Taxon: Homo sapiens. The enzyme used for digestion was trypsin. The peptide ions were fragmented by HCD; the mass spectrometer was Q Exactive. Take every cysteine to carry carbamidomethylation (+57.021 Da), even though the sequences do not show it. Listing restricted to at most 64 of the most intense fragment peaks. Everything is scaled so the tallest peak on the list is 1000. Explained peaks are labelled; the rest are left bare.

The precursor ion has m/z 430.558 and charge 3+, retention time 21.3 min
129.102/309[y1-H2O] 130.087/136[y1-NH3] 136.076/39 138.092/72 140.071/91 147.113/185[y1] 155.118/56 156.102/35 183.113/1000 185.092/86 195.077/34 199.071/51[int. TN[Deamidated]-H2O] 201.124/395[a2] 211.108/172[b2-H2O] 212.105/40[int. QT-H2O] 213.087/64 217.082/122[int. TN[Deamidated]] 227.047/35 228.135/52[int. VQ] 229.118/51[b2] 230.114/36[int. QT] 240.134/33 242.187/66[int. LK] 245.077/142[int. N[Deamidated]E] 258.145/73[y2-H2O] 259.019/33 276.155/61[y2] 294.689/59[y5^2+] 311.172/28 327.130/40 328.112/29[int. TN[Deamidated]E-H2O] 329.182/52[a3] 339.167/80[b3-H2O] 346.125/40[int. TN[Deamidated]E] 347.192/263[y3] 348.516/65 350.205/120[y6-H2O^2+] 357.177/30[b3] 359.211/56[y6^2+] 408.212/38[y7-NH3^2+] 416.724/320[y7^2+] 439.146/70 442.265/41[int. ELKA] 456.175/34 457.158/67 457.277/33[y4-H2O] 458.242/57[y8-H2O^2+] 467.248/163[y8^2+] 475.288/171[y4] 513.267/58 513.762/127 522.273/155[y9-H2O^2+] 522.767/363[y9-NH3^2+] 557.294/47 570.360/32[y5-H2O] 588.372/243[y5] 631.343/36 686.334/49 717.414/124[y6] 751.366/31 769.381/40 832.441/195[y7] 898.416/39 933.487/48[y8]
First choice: EVQTN[Deamidated]ELKAEK [confident]
Modified residues: deamidation on N5
Molecular formula: C54H92N14O22
Calculated monoisotopic mass: 1288.6511 Da
Bonds covered: 9 of 10
Protein: Band 4.1-like protein 2 (EPB41L2, O43491)
Location: 196-206
Organism: Homo sapiens
Precursor neutral mass: 1288.652 Da
Stretches of unproven order: E1-V2